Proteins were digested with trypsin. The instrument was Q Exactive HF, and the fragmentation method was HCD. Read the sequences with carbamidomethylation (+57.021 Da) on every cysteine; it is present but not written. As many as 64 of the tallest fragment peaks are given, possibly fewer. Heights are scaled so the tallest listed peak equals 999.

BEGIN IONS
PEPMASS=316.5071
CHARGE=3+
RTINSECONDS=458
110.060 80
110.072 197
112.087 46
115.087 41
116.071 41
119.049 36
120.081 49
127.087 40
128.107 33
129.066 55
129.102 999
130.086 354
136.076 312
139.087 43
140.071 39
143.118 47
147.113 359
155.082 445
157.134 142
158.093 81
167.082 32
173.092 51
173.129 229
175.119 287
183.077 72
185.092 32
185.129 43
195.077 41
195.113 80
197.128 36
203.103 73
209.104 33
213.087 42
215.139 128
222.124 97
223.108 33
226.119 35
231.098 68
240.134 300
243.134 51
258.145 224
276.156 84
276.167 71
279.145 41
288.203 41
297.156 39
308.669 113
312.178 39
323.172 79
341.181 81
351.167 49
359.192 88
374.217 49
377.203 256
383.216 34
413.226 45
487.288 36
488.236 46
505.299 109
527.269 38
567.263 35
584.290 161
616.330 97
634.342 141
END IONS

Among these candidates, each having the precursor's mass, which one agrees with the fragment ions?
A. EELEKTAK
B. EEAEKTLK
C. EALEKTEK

C, EALEKTEK. The number of matched b and y ions is 1 for A, 1 for B and 6 for C.

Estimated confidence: very strong, 99%
Labelled peaks: y1-H2O 129.102, y1-NH3 130.086, y1 147.113, a2 173.092, b2-H2O 183.077, y2-H2O 258.145, y2 276.156, y5-H2O^2+ 308.669, y3-H2O 359.192, y6^2+ 374.217, y3 377.203, y4-H2O 487.288, internal EKTE 488.236, y4 505.299, y5-H2O 616.330, y5 634.342